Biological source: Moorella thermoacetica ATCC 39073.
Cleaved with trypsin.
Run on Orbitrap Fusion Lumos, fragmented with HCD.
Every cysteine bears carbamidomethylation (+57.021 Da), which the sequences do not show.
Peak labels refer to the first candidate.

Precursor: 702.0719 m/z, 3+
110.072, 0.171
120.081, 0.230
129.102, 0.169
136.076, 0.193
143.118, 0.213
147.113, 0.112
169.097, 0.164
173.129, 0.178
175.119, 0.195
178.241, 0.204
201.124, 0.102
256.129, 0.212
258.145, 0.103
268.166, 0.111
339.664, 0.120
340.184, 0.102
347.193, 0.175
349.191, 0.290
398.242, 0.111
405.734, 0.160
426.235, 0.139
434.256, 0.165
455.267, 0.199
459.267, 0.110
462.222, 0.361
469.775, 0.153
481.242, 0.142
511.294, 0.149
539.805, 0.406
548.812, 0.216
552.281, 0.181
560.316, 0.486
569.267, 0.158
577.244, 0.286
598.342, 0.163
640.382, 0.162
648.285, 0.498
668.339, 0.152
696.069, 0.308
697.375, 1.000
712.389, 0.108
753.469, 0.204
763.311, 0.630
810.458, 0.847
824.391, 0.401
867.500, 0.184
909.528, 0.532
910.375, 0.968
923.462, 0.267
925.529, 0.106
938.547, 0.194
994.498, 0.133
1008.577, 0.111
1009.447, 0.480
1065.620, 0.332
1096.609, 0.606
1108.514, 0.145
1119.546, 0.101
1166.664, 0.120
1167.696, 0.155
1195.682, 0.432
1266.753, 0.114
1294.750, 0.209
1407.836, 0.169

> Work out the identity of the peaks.
* 175.119 = y1 +R
* 459.267 = y4 +NLG
* 560.316 = y5 +T
* 697.375 = y6 +H
* 349.191 = y6++
* 810.458 = y7 +L
* 405.734 = y7++
* 909.528 = y8 +V
* 455.267 = y8++
* 1065.620 = y10 +GV
* 1166.664 = y11 +T
* 640.382 = b6
* 753.469 = b7 +I
* 867.500 = b8 +N
* 434.256 = b8++
* 938.547 = b9 +A
* 469.775 = b9++
* 1096.609 = b11 +TG
* 548.812 = b11++
* 1195.682 = b12 +V
* 598.342 = b12++
* 1294.750 = b13 +V
* 1407.836 = b14 +L
* 340.184 = y6-H2O++
* 511.294 = b10-H2O++
* 539.805 = b11-H2O++
* 1266.753 = a13
* 696.069 = p-H2O+++
* 173.129 = internal SL-CO
* 201.124 = internal SL
* 258.145 = internal TGV
* 398.242 = internal VINA
* 110.072 = immonium H

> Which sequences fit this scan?
SSLRPVINATGVVLHTNLGR (almost certain, 99%)

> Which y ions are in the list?
y1, y4, y5, y6, y7, y8, y10 and y11.

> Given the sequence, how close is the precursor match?
theoretical_mz=702.0710; error=+1.2 ppm.

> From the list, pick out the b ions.
b6, b7, b8, b9, b11, b12, b13 and b14.